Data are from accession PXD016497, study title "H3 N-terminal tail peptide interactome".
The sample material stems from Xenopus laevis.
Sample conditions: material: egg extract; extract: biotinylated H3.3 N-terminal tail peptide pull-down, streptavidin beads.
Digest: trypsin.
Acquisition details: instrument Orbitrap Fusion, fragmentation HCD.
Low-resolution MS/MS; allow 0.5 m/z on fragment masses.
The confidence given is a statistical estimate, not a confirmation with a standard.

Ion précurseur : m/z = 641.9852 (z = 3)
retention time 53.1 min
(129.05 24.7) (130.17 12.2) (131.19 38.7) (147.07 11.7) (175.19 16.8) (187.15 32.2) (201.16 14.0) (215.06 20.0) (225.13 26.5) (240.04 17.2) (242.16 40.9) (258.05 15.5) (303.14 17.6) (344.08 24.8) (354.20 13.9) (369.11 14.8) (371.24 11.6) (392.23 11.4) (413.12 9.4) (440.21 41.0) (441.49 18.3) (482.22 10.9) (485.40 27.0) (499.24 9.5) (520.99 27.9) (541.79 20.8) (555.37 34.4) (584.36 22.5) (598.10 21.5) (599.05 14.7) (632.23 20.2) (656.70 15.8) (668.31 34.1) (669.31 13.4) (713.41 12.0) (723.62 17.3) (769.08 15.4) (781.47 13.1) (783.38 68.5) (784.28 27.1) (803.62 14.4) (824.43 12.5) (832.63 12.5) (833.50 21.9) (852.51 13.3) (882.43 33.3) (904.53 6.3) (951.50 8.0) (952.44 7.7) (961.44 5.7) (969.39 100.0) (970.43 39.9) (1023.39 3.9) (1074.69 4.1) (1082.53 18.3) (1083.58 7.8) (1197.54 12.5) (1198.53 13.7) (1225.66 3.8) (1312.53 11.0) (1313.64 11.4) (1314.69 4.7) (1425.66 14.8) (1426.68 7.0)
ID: LQQELDDISVDLDHQR
How sure: 99%
Alternatives: -
Molecular formula: C80H130N24O31; Theoretical neutral mass: 1922.9334 Da; Bond coverage: 13 of 15; Measured neutral mass: 1922.934 Da; Residues whose order the peaks leave open: L1-Q2, Q3-E4
Assigned peaks: 175.19 is y1, 303.14 is y2, 440.21 is y3, 555.37 is y4, 668.31 is y5, 783.38 is y6, 392.23 is y6^2, 882.43 is y7, 969.39 is y8, 485.40 is y8^2, 1082.53 is y9, 541.79 is y9^2, 1197.54 is y10, 1312.53 is y11, 656.70 is y11^2, 1425.66 is y12, 713.41 is y12^2, 242.16 is b2, 499.24 is b4, 769.08 is y13-18^2, 225.13 is b2-17, 482.22 is b4-17, 824.43 is b7-18, 584.36 is a5, 669.31 is y5+i, 784.28 is y6+i, 970.43 is y8+i, 1083.58 is y9+i, 1313.64 is y11+i, 1426.68 is y12+i